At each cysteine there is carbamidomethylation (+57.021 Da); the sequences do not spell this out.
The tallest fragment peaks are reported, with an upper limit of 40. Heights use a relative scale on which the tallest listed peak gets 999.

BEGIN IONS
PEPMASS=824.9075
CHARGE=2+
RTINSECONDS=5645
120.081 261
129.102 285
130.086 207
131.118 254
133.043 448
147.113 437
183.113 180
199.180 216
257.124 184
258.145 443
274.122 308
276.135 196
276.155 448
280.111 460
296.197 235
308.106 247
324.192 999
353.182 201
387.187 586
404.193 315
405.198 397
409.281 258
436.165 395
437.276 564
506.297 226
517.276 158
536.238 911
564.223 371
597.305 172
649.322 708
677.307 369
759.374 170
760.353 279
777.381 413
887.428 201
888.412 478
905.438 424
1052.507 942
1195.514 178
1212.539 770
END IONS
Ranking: {"(pyro)-QVLLCFQQLMEEK": 0.99}
Modified residues: cyclisation to pyroglutamate on the N-terminus | Theoretical neutral mass: 1647.8001 Da | Precursor error: +0.2 ppm | Explained intensity: 92% | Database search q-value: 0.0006 | Protein's organism: Mus musculus
Assigned peaks: 324.192: b3, 1052.507: y8, 536.238: y4, 1212.539: y9, 649.322: y5, 387.187: y3-H2O, 437.276: b4, 888.412: y7-NH3, 280.111: internal-CF-CO, 276.155: y2, 133.043: immonium C(cam), 258.145: y2-H2O, 147.113: y1, 905.438: y7, 777.381: y6, 405.198: y3, 436.165: internal-CFQ, 564.223: internal-CFQQ, 404.193: internal-FQQ, 274.122: internal-LC, 129.102: y1-H2O, 760.353: y6-NH3, 120.081: immonium F, 409.281: a4, 308.106: internal-CF, 296.197: a3, 130.086: y1-NH3, 887.428: y7-H2O, 276.135: internal-FQ, 257.124: internal-QQ, 183.113: a2, 1195.514: y9-NH3, 597.305: b5, 759.374: y6-H2O, 517.276: internal-FQQL

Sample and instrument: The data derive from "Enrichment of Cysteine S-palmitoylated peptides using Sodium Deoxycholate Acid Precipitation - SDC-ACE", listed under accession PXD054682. Species in the dataset: Acyrthosiphon pisum and Mus musculus. The study introduces SDC-ACE, an enrichment method for S-palmitoylated peptides based on their co-precipitation with sodium deoxycholate under acidic conditions. It is applied to mouse brain, to six mouse tissues compared by TMTpro labelling, and to brains of diabetic db/db mice versus wild type. Recorded for this sample: material: tissue membrane protein fraction (pooled TMT mix of six tissues); tmt channels: kidney, heart, brain, liver, brown adipose tissue, white adipose tissue (2 replicates each), tissue mixture; extract: SDC-ACE enriched de-palmitoylated peptides; method: TMTpro labelling, high pH RP fractionation, Orbitrap Exploris 480, HCD; fraction: high pH fraction 01. Digestion enzyme: trypsin. Dissociation method: HCD.